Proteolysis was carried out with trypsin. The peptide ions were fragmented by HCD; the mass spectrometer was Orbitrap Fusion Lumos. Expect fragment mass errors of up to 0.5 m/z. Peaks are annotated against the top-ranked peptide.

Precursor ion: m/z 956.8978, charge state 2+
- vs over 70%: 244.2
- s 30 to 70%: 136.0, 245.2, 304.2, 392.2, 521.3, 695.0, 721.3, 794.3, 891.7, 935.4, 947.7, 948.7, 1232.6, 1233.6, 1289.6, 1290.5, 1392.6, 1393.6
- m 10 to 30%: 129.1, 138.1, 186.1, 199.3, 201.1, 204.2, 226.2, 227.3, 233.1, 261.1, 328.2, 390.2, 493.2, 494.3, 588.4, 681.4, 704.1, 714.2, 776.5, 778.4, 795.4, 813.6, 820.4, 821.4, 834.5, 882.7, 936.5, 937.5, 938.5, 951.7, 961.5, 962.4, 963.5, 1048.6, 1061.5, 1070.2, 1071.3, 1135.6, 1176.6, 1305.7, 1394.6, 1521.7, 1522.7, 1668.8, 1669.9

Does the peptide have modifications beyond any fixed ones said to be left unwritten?
None.

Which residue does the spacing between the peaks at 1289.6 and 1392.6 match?
The observed gap, 103.0, agrees with the residue mass of cysteine (C), 103.0.

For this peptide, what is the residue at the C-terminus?
Arginine, i.e. R.

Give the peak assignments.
{"891.7": "y16(2+)", "1232.6": "y11", "1392.6": "y13", "1289.6": "y12", "935.4": "y8", "304.2": "y2", "392.2": "b3", "1393.6": "y13 isotope", "1290.5": "y12 isotope", "136.0": "Y immonium", "1233.6": "y11 isotope", "721.3": "y6", "521.3": "b4", "947.7": "precursor-H2O(2+)", "820.4": "y7", "936.5": "y8 isotope", "1522.7": "y14 isotope", "493.2": "a4", "201.1": "a2", "1521.7": "y14", "1048.6": "y9", "681.4": "b6", "1135.6": "y10", "778.4": "b7"}

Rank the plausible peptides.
{"MPYECGPSLDVCAQDER": "99%"}

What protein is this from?
Complement component C7 (C7, P10643), residues 717 to 733.

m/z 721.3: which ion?
The peak at m/z 721.3 belongs to y6, i.e. the last 6 residues (CAQDER), charge 1+.